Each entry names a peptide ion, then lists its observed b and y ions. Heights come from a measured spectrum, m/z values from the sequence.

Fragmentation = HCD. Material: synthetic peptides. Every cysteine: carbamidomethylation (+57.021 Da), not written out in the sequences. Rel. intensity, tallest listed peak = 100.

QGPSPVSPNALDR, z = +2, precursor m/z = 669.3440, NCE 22
175.119 / 8 "y(1)"
186.087 / 6 "b(2)"
283.140 / 4 "b(3)"
290.146 / 7 "y(2)"
370.172 / 19 "b(4)"
403.230 / 6 "y(3)"
467.225 / 1 "b(5)"
474.267 / 2 "y(4)"
484.762 / 73 "y(9)++"
528.278 / 1 "y(10)++"
566.293 / 11 "b(6)"
576.804 / 65 "y(11)++"
588.310 / 2 "y(5)"
605.315 / 16 "y(12)++"
653.325 / 5 "b(7)"
685.363 / 62 "y(6)"
772.395 / 100 "y(7)"
871.463 / 7 "y(8)"
935.458 / 1 "b(10)"
968.516 / 53 "y(9)"
1048.542 / 1 "b(11)"
1055.548 / 4 "y(10)"
1152.601 / 6 "y(11)"
1163.569 / 2 "b(12)"
1209.622 / 1 "y(12)"

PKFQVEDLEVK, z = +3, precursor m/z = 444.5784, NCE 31
147.113 / 52 "y(1)"
226.155 / 25 "b(2)"
244.658 / 3 "y(4)++"
246.181 / 98 "y(2)"
251.145 / 8 "b(4)++"
300.679 / 9 "b(5)++"
302.171 / 2 "y(5)++"
365.200 / 5 "b(6)++"
373.223 / 11 "b(3)"
375.224 / 27 "y(3)"
416.227 / 4 "y(7)++"
422.714 / 21 "b(7)++"
479.256 / 5 "b(8)++"
488.308 / 43 "y(4)"
501.282 / 30 "b(4)"
543.777 / 5 "b(9)++"
553.790 / 1 "y(9)++"
593.311 / 2 "b(10)++"
600.350 / 15 "b(5)"
603.335 / 100 "y(5)"
617.838 / 17 "y(10)++"
729.393 / 5 "b(6)"
732.377 / 69 "y(6)"
831.446 / 13 "y(7)"
844.420 / 15 "b(7)"
957.504 / 6 "b(8)"
959.504 / 3 "y(8)"
1086.547 / 4 "b(9)"
1106.573 / 2 "y(9)"

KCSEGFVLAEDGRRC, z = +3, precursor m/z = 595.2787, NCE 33
179.048 / 26 "y(1)"
274.640 / 42 "y(4)++"
289.133 / 14 "b(2)"
332.153 / 10 "y(5)++"
335.150 / 5 "y(2)"
376.165 / 1 "b(3)"
396.674 / 2 "y(6)++"
404.687 / 1 "b(7)++"
432.193 / 4 "y(7)++"
461.229 / 1 "b(8)++"
488.735 / 7 "y(8)++"
496.747 / 1 "b(9)++"
505.208 / 1 "b(4)"
538.269 / 7 "y(9)++"
548.272 / 13 "y(4)"
562.229 / 1 "b(5)"
611.803 / 5 "y(10)++"
640.314 / 31 "y(11)++"
647.293 / 1 "b(12)++"
663.299 / 2 "y(5)"
704.836 / 15 "y(12)++"
709.297 / 4 "b(6)"
748.352 / 94 "y(13)++"
792.342 / 1 "y(6)"
803.394 / 1 "b(14)++"
808.366 / 4 "b(7)"
828.367 / 100 "y(14)++"
863.379 / 1 "y(7)"
921.450 / 1 "b(8)"
976.463 / 1 "y(8)"
1236.557 / 1 "b(11)"

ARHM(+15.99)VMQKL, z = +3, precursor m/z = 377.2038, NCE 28
132.102 / 74 "y(1)"
183.106 / 44 "b(3)++"
228.146 / 30 "b(2)"
256.624 / 66 "b(4)++"
260.197 / 39 "y(2)"
306.158 / 91 "b(5)++"
365.204 / 100 "b(3)"
371.678 / 29 "b(6)++"
435.707 / 28 "b(7)++"
512.240 / 42 "b(4)"
519.296 / 45 "y(4)"
611.308 / 36 "b(5)"
742.349 / 28 "b(6)"

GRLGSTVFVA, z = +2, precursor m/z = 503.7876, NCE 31
189.123 / 16 "y(2)"
286.661 / 1 "b(6)++"
336.192 / 4 "y(3)"
336.195 / 4 "b(7)++"
409.730 / 1 "b(8)++"
471.267 / 1 "b(5)"
572.315 / 12 "b(6)"
671.383 / 68 "b(7)"
818.452 / 100 "b(8)"
917.520 / 2 "b(9)"

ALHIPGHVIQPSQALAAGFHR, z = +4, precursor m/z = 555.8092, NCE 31
175.119 / 12 "y(1)"
185.128 / 8 "b(2)"
258.638 / 4 "y(4)++"
294.156 / 17 "y(5)++"
312.178 / 3 "y(2)"
322.187 / 32 "b(3)"
329.675 / 11 "y(6)++"
363.706 / 15 "b(7)++"
413.240 / 11 "b(8)++"
417.572 / 3 "b(12)+++"
435.271 / 20 "b(4)"
459.246 / 8 "y(3)"
469.782 / 7 "b(9)++"
483.937 / 11 "b(14)+++"
516.268 / 50 "y(4)"
533.811 / 53 "b(10)++"
577.807 / 14 "y(11)++"
587.305 / 65 "y(5)"
625.854 / 17 "b(12)++"
658.342 / 100 "y(6)"
689.883 / 33 "b(13)++"
725.402 / 59 "b(14)++"
726.405 / 14 "b(7)"
771.426 / 26 "y(7)"
825.473 / 3 "b(8)"
842.463 / 14 "y(8)"
938.557 / 10 "b(9)"
970.522 / 4 "y(9)"
1066.616 / 28 "b(10)"
1154.607 / 9 "y(11)"